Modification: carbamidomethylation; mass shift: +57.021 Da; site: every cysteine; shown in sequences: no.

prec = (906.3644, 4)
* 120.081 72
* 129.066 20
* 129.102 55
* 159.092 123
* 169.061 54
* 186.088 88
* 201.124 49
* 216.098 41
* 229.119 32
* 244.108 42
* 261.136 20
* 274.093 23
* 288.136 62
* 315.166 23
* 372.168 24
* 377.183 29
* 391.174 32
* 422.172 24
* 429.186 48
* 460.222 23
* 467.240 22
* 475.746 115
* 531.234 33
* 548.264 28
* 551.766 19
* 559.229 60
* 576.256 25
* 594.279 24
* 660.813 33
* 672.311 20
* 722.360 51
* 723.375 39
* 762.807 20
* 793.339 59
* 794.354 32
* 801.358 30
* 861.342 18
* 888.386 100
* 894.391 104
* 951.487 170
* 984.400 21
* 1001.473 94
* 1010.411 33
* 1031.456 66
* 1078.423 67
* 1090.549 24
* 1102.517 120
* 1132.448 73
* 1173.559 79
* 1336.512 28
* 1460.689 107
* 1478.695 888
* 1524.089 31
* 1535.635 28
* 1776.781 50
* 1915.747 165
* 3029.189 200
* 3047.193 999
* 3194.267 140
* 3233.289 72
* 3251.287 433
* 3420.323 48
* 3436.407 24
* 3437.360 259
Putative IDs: {"GQWGFPSCRPCVCN(deam)GHADECNTHTGACLGCR": "80%"}
Fragment annotation: 793.339 (y7); 894.391 (y8); 1031.456 (y9); 1535.635 (y13); 861.342 (y15^2+); 1915.747 (y17); 3047.193 (y26); 1524.089 (y26^2+); 3194.267 (y27); 3251.287 (y28); 3437.360 (y29); 186.088 (b2); 372.168 (b3); 429.186 (b4); 576.256 (b5); 3029.189 (y26-H2O); 3233.289 (y28-H2O); 3420.323 (y29-NH3); 169.061 (b2-NH3); 559.229 (b5-NH3); 548.264 (a5); 129.066 (GA internal); 216.098 (NT internal); 244.108 (WG internal); 120.081 (imm. F); 159.092 (imm. W)

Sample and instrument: Sample: Homo sapiens. Sample details: material: laser-microdissected glomeruli (FFPE kidney biopsy). Digestion: trypsin.